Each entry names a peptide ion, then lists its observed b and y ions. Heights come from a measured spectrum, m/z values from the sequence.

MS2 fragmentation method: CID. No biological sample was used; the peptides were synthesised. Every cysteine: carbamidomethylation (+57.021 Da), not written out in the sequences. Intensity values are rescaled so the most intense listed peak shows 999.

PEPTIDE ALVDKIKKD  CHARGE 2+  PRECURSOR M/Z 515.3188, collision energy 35
185.128 | 131 (b2);
252.163 | 2 (y4 2+);
262.140 | 156 (y2);
264.163 | 2 (b5 2+);
284.197 | 46 (b3);
316.211 | 32 (y5 2+);
320.705 | 1 (b6 2+);
373.724 | 19 (y6 2+);
390.235 | 61 (y3);
399.224 | 93 (b4);
423.258 | 434 (y7 2+);
448.800 | 999 (b8 2+);
479.800 | 97 (y8 2+);
503.319 | 100 (y4);
527.319 | 52 (b5);
631.414 | 183 (y5);
640.403 | 199 (b6);
746.441 | 235 (y6);
768.498 | 186 (b7);
845.509 | 243 (y7);
896.593 | 8 (b8);
958.593 | 2 (y8)

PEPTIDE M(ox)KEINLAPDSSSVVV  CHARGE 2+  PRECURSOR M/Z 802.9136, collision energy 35
276.138 | 17 (b2);
316.223 | 8 (y3);
403.255 | 6 (y4);
405.180 | 18 (b3);
457.244 | 8 (b8 2+);
490.287 | 9 (y5);
514.758 | 2 (b9 2+);
518.264 | 77 (b4);
558.274 | 13 (b10 2+);
577.319 | 16 (y6);
601.790 | 7 (b11 2+);
632.307 | 53 (b5);
645.306 | 55 (b12 2+);
692.346 | 10 (y7);
694.840 | 397 (b13 2+);
729.396 | 22 (y14 2+);
744.374 | 780 (b14 2+);
745.391 | 655 (b6);
789.399 | 941 (y8);
816.428 | 999 (b7);
860.436 | 493 (y9);
913.481 | 28 (b8);
973.520 | 52 (y10);
1028.508 | 54 (b9);
1087.563 | 107 (y11);
1115.540 | 28 (b10);
1200.647 | 13 (y12);
1202.572 | 40 (b11);
1289.604 | 34 (b12);
1329.690 | 9 (y13);
1388.673 | 156 (b13);
1457.785 | 1 (y14);
1487.741 | 1 (b14)

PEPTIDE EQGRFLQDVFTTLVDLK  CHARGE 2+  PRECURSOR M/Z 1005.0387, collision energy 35
315.130 | 17 (b3);
375.224 | 133 (y3);
471.231 | 50 (b4);
474.292 | 69 (y4);
518.308 | 52 (y9 2+);
537.272 | 40 (b9 2+);
575.821 | 45 (y10 2+);
587.376 | 99 (y5);
610.807 | 70 (b10 2+);
618.299 | 65 (b5);
661.330 | 71 (b11 2+);
688.424 | 152 (y6);
696.393 | 51 (y12 2+);
711.854 | 131 (b12 2+);
731.383 | 148 (b6);
768.396 | 131 (b13 2+);
769.927 | 98 (y13 2+);
789.472 | 189 (y7);
817.930 | 111 (b14 2+);
847.977 | 195 (y14 2+);
859.442 | 265 (b7);
875.444 | 195 (b15 2+);
876.488 | 190 (y15 2+);
931.986 | 471 (b16 2+);
936.540 | 325 (y8);
940.517 | 515 (y16 2+);
974.469 | 999 (b8);
1035.609 | 391 (y9);
1073.537 | 336 (b9);
1150.635 | 155 (y10);
1220.606 | 347 (b10);
1278.694 | 85 (y11);
1321.654 | 176 (b11);
1391.778 | 99 (y12);
1422.701 | 136 (b12);
1535.785 | 200 (b13);
1538.846 | 106 (y13);
1634.854 | 316 (b14);
1694.948 | 11 (y14);
1749.881 | 748 (b15);
1751.969 | 22 (y15);
1862.965 | 180 (b16);
1880.028 | 49 (y16)

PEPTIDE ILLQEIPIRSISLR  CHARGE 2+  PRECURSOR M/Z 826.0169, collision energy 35
288.203 | 37 (y2);
340.259 | 60 (b3);
375.235 | 39 (y3);
468.318 | 66 (b4);
471.298 | 151 (y8 2+);
488.319 | 54 (y4);
527.840 | 999 (y9 2+);
575.351 | 276 (y5);
582.361 | 32 (b10 2+);
592.362 | 77 (y10 2+);
597.361 | 234 (b5);
638.903 | 38 (b11 2+);
656.391 | 119 (y11 2+);
682.419 | 57 (b12 2+);
710.445 | 84 (b6);
712.933 | 278 (y12 2+);
731.452 | 39 (y6);
769.475 | 109 (y13 2+);
807.497 | 91 (b7);
844.536 | 15 (y7);
920.582 | 10 (b8);
941.589 | 271 (y8);
1054.673 | 106 (y9);
1076.683 | 163 (b9);
1163.715 | 55 (b10);
1183.716 | 49 (y10);
1276.799 | 127 (b11);
1311.774 | 20 (y11);
1363.831 | 102 (b12);
1424.858 | 14 (y12);
1476.915 | 407 (b13)